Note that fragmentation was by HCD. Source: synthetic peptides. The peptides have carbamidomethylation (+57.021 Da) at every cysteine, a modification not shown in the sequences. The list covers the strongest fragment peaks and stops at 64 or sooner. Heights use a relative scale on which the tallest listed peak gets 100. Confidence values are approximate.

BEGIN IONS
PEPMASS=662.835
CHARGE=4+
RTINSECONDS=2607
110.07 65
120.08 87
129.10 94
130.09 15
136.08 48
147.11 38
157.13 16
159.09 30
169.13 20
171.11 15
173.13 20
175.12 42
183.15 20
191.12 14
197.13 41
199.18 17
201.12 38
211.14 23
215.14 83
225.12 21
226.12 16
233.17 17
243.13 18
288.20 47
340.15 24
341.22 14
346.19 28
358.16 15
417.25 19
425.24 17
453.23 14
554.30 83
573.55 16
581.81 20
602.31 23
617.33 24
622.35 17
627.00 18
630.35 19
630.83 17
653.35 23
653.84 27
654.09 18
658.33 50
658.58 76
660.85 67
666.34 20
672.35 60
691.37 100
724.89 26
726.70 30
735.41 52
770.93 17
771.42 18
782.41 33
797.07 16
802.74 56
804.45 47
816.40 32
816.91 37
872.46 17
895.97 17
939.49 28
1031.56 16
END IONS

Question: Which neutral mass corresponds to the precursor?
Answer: M = (m/z − 1.00728) × 4 = 2647.311 Da.

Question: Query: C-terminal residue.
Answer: R, that is, arginine.

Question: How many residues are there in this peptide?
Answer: It contains 22 residues.

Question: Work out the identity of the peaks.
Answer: 691.37 is y5, 554.30 is y4, 215.14 is a2, 658.58 is precursor-NH3^4+, 660.85 is y11^2+, 110.07 is H immonium, 672.35 is y17^3+, 802.74 is y20^3+, 658.33 is precursor-H2O^4+, 136.08 is Y immonium, 288.20 is y2, 804.45 is y6, 175.12 is y1, 782.41 is y13^2+, 726.70 is y18^3+, 346.19 is y5^2+, 939.49 is y16^2+, 724.89 is y12^2+, 617.33 is y10^2+, 340.15 is b3-H2O, 602.31 is y20^4+, 225.12 is b2-H2O, 581.81 is y9^2+, 417.25 is y3, 243.13 is b2, 895.97 is y15^2+, 573.55 is y19^4+, 358.16 is b3, 341.22 is internal-NIL, 453.23 is b4-H2O

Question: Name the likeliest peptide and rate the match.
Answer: ELDLYHSNLDKSAMNILHHELR
P(correct): 99%